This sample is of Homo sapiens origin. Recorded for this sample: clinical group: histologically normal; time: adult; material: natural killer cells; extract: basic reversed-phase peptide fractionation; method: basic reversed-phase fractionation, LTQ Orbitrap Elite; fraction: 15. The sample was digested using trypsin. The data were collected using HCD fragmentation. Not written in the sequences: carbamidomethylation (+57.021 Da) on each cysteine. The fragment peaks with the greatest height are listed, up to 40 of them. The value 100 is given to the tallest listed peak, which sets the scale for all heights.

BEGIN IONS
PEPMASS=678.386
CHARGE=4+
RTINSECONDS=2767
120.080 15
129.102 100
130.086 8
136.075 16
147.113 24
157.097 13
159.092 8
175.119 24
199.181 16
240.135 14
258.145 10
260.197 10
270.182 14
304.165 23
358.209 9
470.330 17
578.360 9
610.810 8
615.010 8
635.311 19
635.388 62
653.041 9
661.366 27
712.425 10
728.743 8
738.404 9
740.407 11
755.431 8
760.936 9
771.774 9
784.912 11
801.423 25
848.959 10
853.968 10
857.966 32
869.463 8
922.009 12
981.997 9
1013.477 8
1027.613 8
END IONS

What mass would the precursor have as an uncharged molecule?
Using (m/z − 1.00728) × 4, the mass is 2709.515 Da.

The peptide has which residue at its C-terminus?
That is lysine (K).

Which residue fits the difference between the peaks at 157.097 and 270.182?
Gap 113.085: leucine or isoleucine (L/I), residue mass 113.084.

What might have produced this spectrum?
[Carbamyl]-LIEKLDIKLDSEDKDKEGKPLLK
Estimated probability: 99%
Runners-up: none

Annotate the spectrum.
129.102 is a1 | 130.086 is y1-NH3 | 147.113 is y1 | 157.097 is b1 | 240.135 is int. EK-H2O | 258.145 is int. EK | 260.197 is y2 | 270.182 is b2 | 470.330 is y4 | 578.360 is y10++ | 615.010 is y16+++ | 728.743 is y19+++ | 738.404 is b6-NH3 | 755.431 is b6 | 801.423 is y14++ | 848.959 is y15-H2O++ | 857.966 is y15++ | 922.009 is y16++ | 1027.613 is y9

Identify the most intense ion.
The peak at m/z 129.102 is the ion a1, which here means the first residue (L), charge 1+, minus CO.